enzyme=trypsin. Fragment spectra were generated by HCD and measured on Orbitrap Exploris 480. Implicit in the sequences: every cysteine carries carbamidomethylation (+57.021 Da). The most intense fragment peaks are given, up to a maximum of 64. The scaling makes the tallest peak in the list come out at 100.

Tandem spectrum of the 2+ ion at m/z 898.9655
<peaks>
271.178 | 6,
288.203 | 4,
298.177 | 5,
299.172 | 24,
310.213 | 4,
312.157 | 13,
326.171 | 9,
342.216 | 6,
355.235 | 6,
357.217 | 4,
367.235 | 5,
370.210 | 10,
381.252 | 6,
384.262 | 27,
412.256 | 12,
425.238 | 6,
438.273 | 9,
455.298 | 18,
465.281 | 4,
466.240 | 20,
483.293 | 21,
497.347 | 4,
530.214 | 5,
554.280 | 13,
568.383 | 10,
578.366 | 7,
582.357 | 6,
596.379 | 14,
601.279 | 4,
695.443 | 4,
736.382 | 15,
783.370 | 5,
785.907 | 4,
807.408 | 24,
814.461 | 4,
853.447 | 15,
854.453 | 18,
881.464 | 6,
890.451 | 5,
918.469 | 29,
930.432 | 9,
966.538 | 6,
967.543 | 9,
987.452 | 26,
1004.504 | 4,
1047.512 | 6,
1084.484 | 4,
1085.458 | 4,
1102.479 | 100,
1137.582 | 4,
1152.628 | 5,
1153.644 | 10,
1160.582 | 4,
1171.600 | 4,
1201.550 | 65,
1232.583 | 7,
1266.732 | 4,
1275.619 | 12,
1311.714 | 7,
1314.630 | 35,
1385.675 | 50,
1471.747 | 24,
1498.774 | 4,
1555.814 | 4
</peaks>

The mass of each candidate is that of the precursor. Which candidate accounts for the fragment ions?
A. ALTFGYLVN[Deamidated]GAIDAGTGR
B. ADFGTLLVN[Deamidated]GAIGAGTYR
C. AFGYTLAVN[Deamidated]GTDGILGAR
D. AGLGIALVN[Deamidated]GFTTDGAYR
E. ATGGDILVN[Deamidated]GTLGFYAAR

Option D: AGLGIALVN[Deamidated]GFTTDGAYR. b and y ions matched: 0 for A, 0 for B, 0 for C, 15 for D and 0 for E.

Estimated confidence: firm, 99%
Fragment assignments: 466.240: y(4), 783.370: y(7) +TTD, 930.432: y(8) +F, 987.452: y(9) +G, 1102.479: y(10) +N[Deamidated], 1201.550: y(11) +V, 601.279: y(11) 2+, 1314.630: y(12) +L, 1385.675: y(13) +A, 1498.774: y(14) +I, 299.172: b(4), 412.256: b(5) +I, 483.293: b(6) +A, 596.379: b(7) +L, 695.443: b(8) +V, 1084.484: y(10)-H2O, 1085.458: y(10)-NH3, 854.453: y(17)-H2O 2+, 465.281: b(6)-H2O, 578.366: b(7)-H2O, 271.178: a(4), 384.262: a(5), 455.298: a(6), 568.383: a(7), 890.451: parent-NH3 2+, 355.235: internal LGIA